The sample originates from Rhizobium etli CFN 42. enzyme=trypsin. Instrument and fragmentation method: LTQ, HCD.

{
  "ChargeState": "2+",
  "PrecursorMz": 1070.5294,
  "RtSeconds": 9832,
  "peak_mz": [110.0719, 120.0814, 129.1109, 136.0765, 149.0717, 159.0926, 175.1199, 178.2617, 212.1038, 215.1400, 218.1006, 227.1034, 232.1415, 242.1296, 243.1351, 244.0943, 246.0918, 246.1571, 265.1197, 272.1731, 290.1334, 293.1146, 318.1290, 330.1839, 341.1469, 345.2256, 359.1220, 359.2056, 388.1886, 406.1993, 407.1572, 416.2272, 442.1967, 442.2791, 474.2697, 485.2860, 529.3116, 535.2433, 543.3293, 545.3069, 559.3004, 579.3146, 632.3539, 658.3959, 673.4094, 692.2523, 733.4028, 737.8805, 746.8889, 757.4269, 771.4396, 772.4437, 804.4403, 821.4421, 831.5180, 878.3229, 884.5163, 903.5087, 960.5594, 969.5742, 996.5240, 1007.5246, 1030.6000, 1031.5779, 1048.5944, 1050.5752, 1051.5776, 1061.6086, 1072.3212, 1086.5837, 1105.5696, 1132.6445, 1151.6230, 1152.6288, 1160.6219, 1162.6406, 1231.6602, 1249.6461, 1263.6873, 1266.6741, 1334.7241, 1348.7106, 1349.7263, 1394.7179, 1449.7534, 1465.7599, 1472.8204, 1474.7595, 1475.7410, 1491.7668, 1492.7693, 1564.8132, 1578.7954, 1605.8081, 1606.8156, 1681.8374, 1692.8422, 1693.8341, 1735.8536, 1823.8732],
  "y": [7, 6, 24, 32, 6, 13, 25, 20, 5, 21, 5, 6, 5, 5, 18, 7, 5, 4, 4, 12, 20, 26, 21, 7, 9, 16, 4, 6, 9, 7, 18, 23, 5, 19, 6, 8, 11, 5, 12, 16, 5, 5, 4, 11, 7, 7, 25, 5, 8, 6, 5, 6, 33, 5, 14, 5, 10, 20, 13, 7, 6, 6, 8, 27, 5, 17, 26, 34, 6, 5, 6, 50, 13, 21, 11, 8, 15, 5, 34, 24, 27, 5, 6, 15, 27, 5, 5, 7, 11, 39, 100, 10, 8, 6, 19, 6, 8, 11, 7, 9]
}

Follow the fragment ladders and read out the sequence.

A neutral mass of 2139.044 Da follows from the precursor at m/z 1070.5294 with charge 2+.

We read the y series from the C-terminus, starting from water plus a proton (19.018):
y1 175.1199: +156.1021 = R
y2 272.1731: +97.0532 = P
y3 359.2056: +87.0325 = S
y4 416.2272: +57.0216 = G
y5 529.3116: +113.0844 = L/I
y7 733.4028: +204.0912 = a gap that fits F + G (order open)
y8 804.4403: +71.0375 = A
y9 903.5087: +99.0684 = V
y10 1050.5752: +147.0665 = F
y11 1151.6230: +101.0478 = T
y13 1394.7179: +243.0949 = a gap that fits D + Q, or E + N, or G + W (order open)
y14 1491.7668: +97.0489 = P
y15 1605.8081: +114.0413 = N
Interval from the last y ion to the full peptide (MH+): 534.24 = an unresolved gap

b ions: N-terminus first, starting mass one proton (1.007):
b2 243.1351: +242.1278 = a gap that fits E + L/I, or K + N (order open)
b3 406.1993: +163.0642 = Y
b4 535.2433: +129.0440 = E

Combined: (242.1278 Da)YENP(243.0949 Da)TFVA(204.0912 Da)LGSPR. These steps give only the mass of each gap. Any L could be I.

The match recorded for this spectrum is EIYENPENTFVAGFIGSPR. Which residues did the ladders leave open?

242.1278: EI, 242.127 by calculation
243.0949: EN, 243.086 by calculation
204.0912: GF, 204.090 by calculation
Peptide mass: 2139.027 Da (calculated).

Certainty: firm
Labelled peaks: 120.08 (imm(F)), 136.08 (imm(Y)), 175.12 (y1), 215.14 (a2), 243.14 (b2), 272.17 (y2), 341.15 (int. ENP), 359.21 (y3), 388.19 (b3-H2O), 406.20 (b3), 407.16 (int. YEN), 416.23 (y4), 442.20 (int. PENT), 529.31 (y5), 535.24 (b4), 733.40 (y7), 737.88 (y14-NH3(2+)), 804.44 (y8), 903.51 (y9), 1050.58 (y10), 1151.62 (y11), 1394.72 (y13), 1491.77 (y14), 1605.81 (y15)